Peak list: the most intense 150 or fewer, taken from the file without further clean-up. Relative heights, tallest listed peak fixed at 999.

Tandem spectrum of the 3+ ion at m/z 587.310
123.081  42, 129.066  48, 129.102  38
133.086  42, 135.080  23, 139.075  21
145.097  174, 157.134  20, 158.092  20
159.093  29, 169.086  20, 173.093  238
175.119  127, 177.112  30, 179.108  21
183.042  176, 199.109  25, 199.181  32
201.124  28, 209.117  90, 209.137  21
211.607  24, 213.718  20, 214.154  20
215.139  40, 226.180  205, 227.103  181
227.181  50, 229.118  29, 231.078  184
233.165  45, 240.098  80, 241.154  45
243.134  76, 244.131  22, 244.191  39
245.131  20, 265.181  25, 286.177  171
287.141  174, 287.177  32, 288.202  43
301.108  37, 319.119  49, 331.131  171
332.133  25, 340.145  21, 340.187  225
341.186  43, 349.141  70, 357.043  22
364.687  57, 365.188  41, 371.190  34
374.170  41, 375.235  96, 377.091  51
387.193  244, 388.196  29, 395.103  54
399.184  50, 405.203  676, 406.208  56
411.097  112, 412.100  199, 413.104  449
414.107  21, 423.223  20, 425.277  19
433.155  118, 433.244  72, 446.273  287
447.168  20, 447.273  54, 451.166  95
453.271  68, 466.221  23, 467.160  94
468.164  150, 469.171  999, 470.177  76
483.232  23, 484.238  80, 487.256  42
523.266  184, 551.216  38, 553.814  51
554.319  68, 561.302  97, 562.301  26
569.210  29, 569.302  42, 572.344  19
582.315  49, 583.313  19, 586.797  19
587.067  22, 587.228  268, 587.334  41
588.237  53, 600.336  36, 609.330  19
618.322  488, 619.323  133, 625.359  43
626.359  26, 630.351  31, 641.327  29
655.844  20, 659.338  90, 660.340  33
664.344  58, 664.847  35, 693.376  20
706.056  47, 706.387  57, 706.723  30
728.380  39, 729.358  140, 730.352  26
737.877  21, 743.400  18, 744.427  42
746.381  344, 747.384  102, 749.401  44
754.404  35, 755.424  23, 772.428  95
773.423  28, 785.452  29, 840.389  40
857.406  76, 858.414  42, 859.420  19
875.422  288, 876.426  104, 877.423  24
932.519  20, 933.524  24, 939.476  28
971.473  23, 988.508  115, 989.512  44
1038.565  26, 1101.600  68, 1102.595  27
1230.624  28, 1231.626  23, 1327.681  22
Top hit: TALFPELLEQGN(+0.98)ASLR 99%
PTMs: deamidation on N12; Monoisotopic mass: 1758.9152 Da; Explained intensity: 38%; Backbone bonds with an ion: 14 of 15; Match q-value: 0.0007; Organism: Cricetulus griseus; Precursor neutral mass: 1758.908 Da; Residues whose order the peaks leave open: T1-A2
Interpreted peaks:
a2: 145.097
y1-NH3: 158.092
b2: 173.093
y1: 175.119
b3: 286.177
y2: 288.202
internal PEL: 340.187
y7-H2O 2+: 364.687
y7-H2O 2+ M+1: 365.188
internal LEQ: 371.190
internal FPE: 374.170
y3: 375.235
b4: 433.244
y4: 446.273
y4 M+1: 447.273
internal PELL: 453.271
internal LFPE: 487.256
y5: 561.302
y5 M+1: 562.301
internal PELLE: 582.315
y6: 618.322
y6 M+1: 619.323
b6-H2O: 641.327
y12-NH3 2+: 655.844
b6: 659.338
b6 M+1: 660.340
y12 2+: 664.344
y12 2+ M+1: 664.847
y7-H2O: 728.380
y7-NH3: 729.358
y13 2+: 737.877
a7: 744.427
y7: 746.381
y7 M+1: 747.384
b7-H2O: 754.404
b7: 772.428
y8-H2O: 857.406
y8-H2O M+1: 858.414
y8-H2O M+2: 859.420
y8: 875.422
y8 M+1: 876.426
y8 M+2: 877.423
y9-NH3: 971.473
y9: 988.508
y9 M+1: 989.512
y10: 1101.600
y10 M+1: 1102.595
y11: 1230.624
y11 M+1: 1231.626
y12: 1327.681

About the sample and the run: The analysed material came from Cricetulus griseus. The study characterises the cell surface proteome (surfaceome) of Chinese hamster ovary (CHO) production cells by cell surface capture of N-glycoproteins, combined with mRNA expression data, to find growth and survival signaling receptors and ligands. It is a descriptive inventory without experimental groups. Recorded for this sample: strain: CHO cells; material: cells; extract: cell surface capture N-glycopeptides (biotin hydrazide, streptavidin, PNGaseF release). Proteins were cut into peptides with trypsin. MS used: Q Exactive HF-X.